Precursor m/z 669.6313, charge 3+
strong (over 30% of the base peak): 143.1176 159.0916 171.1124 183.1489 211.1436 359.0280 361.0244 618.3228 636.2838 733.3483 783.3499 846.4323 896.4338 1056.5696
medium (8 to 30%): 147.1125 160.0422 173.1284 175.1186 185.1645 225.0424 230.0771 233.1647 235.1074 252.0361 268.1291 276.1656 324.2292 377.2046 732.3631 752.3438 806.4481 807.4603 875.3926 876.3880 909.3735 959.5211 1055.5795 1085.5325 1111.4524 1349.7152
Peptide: YDWKDSNMALFGSDTEK
Certainty: probable, 90%
Molecular formula: C88H127N21O31S | Error: -0.3 ppm | Intensity explained: 24% | Backbone bonds with an ion: 6 of 16 | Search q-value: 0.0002 | Source protein: Actin-modulator (RRG08_012697, A0AAE1DWH0) | Taxon: Elysia crispata | Order not fixed by the main ion series: Y1-N7, M8-A9, G12-D14, T15-E16
Peaks accounted for:
147.1125 → y1
159.0916 → W immonium
377.2046 → y3
636.2838 → y6
783.3499 → y7
896.4338 → y8
909.3735 → b7
1111.4524 → b9

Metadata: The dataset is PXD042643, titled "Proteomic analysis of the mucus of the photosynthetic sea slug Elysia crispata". Organism of origin: Elysia crispata. Experimental condition: material: mucus; time: adult. Cleavage enzyme: trypsin. MS instrument: Q Exactive | fragmentation: HCD.